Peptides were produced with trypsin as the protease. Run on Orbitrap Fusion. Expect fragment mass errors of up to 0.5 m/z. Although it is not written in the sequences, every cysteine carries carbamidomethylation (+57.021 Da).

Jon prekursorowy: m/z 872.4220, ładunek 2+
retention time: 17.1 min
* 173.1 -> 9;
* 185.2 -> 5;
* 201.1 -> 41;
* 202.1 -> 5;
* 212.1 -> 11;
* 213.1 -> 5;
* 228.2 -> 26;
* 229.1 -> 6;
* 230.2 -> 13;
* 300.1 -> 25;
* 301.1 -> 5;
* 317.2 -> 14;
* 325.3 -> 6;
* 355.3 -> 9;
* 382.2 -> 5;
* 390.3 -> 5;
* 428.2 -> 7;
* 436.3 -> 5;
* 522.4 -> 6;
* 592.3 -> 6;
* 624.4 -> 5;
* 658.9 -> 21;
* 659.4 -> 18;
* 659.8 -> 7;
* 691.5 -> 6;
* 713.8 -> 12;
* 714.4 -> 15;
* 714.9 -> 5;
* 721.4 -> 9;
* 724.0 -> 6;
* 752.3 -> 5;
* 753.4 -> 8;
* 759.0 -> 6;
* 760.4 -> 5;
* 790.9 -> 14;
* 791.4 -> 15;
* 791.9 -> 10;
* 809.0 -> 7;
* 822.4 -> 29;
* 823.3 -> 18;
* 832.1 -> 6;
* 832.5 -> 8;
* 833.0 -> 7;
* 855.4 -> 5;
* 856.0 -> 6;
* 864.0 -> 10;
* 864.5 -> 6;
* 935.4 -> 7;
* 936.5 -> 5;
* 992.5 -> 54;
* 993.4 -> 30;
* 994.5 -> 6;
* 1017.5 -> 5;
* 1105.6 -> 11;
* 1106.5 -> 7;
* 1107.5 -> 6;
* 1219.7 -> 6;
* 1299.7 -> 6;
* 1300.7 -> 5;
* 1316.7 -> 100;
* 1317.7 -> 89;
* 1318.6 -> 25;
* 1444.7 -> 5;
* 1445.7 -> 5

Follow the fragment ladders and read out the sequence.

Precursor m/z 872.4220, charge 2+, neutral mass 1742.829 Da.

y ladder (C-terminus first), start = water + proton (19.018):
y ion 592.3: +573.3 = an unresolved gap
y ion 721.4: +129.1 = E
y ion 822.4: +101.0 = T
y ion 935.4: +113.0 = L/I
y ion 992.5: +57.1 = G
y ion 1105.6: +113.1 = L/I
y ion 1219.7: +114.1 = N
y ion 1316.7: +97.0 = P
y ion 1444.7: +128.0 = K/Q
From the last y ion to the whole peptide (MH+): 299.1 = a gap that fits L/I + W (order open)

Beginning at a proton (1.007), read the b ions from the N-terminus:
b2 201.1: +200.1 = a gap that fits A + E, or L/I + S, or T + V (order open)
b3 300.1: +99.0 = V
b4 428.2: +128.1 = K/Q
b ion 752.3: +324.1 = an unresolved gap

Putting the steps together: [200.1 Da]V(K/Q)PNLGLTE[573.3 Da]. This is not a full sequence. Any L could be I.

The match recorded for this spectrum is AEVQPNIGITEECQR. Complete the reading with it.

The gap of 200.1 is AE, calculated 200.080.
The gap of 573.3 is EC(cam)QR, calculated 573.233.
Total: 1742.826 Da calculated, 1742.829 Da from the precursor.

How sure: 0.99
Ion assignments: 592.3 y4 | 721.4 y5 | 822.4 y6 | 935.4 y7 | 992.5 y8 | 1105.6 y9 | 1219.7 y10 | 1316.7 y11 | 658.9 y11^2 | 1444.7 y12 | 201.1 b2 | 300.1 b3 | 428.2 b4 | 752.3 b7 | 1299.7 y11-17 | 713.8 y12-18^2 | 791.4 b8-18 | 173.1 a2 | 823.3 y6+i | 936.5 y7+i | 993.4 y8+i | 1106.5 y9+i | 1300.7 y11-17+i | 1317.7 y11+i | 1445.7 y12+i